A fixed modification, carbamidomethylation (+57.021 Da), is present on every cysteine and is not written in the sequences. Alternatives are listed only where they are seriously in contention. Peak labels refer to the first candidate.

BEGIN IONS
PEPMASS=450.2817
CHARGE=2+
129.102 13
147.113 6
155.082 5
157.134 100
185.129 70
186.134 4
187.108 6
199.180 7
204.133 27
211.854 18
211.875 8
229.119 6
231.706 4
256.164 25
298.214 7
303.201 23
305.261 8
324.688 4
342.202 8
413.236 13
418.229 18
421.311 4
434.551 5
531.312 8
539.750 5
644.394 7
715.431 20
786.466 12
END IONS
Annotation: 147.113 y1, 204.133 y2, 303.201 y3, 418.229 y4, 531.312 y5, 644.394 y6, 715.431 y7, 786.466 y8, 185.129 b2, 256.164 b3, 129.102 y1-H2O, 187.108 y2-NH3, 157.134 a2, 229.119 internal ID, 298.214 internal ALI, 342.202 internal LID, 413.236 internal ALID, 186.134 b2 13C
Proposed sequence: LAALIDVGK (0.99)
Modifications: none | Chemical formula: C41H74N10O12 | Precursor mass error: +0.1 ppm | Bonds covered: 8 of 8

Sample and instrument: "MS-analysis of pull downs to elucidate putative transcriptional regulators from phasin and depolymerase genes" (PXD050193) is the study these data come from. Organism(s): Cupriavidus necator H16. Experimental condition: strain: Re2058/pCB113 (derived from H16); material: promoter pull-down eluate from crude protein extract; medium: mineral salts medium with canola oil and urea; treatment: promoter DNA pull-down. Digestion: trypsin. Instrument: Q Exactive HF. The peak lists were processed by MaxQuant, which moves fragments of known charge to their 1+ m/z.